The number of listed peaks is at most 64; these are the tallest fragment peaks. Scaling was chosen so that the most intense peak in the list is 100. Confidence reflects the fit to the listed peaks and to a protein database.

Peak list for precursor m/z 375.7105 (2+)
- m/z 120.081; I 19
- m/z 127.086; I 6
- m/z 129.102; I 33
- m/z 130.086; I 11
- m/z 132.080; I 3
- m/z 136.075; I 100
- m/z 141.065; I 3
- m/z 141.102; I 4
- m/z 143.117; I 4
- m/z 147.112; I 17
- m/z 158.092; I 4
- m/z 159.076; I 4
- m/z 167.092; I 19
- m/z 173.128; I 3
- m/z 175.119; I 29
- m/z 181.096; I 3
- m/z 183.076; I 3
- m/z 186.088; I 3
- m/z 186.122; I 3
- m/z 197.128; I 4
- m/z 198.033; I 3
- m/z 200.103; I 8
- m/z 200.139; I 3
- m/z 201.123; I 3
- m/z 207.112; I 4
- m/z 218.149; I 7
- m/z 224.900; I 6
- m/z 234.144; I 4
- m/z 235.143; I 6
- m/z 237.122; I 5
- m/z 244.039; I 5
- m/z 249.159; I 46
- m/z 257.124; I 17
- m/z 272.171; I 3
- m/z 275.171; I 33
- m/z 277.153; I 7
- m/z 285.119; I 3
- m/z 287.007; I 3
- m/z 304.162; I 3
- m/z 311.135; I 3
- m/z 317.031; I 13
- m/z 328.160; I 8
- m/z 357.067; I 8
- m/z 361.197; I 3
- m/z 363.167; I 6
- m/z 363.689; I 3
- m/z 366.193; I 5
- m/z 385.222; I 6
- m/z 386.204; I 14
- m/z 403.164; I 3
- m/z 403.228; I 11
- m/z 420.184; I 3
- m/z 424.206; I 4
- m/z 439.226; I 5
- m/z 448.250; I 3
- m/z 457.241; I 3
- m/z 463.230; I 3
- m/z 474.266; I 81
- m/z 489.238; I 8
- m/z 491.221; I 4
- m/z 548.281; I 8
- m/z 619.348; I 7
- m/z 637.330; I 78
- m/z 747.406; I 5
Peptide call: IYAQGAK
Probability: 99%
Mods: none
Monoisotopic mass: 749.4072 Da
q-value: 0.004
Measured neutral mass: 749.406 Da
Assignments:
147.112 → y1 +K
218.149 → y2 +A
275.171 → y3 +G
403.228 → y4 +Q
474.266 → y5 +A
637.330 → y6 +Y
277.153 → b2 +IY
129.102 → y1-H2O
130.086 → y1-NH3
200.139 → y2-H2O
201.123 → y2-NH3
386.204 → y4-NH3
457.241 → y5-NH3
249.159 → a2
158.092 → internal-QG-CO
186.088 → internal-QG
200.103 → internal-AQ
257.124 → internal-AQG
328.160 → internal-AQGA
363.167 → internal-YAQ
420.184 → internal-YAQG
136.075 → immonium Y

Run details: Sample source (organism): Arabidopsis thaliana. Sample details: material: anthers; time: flower stage 12-15; extract: immunoprecipitate. Protease for the digest: trypsin. Peptides were fragmented with HCD and the spectra were recorded on LTQ.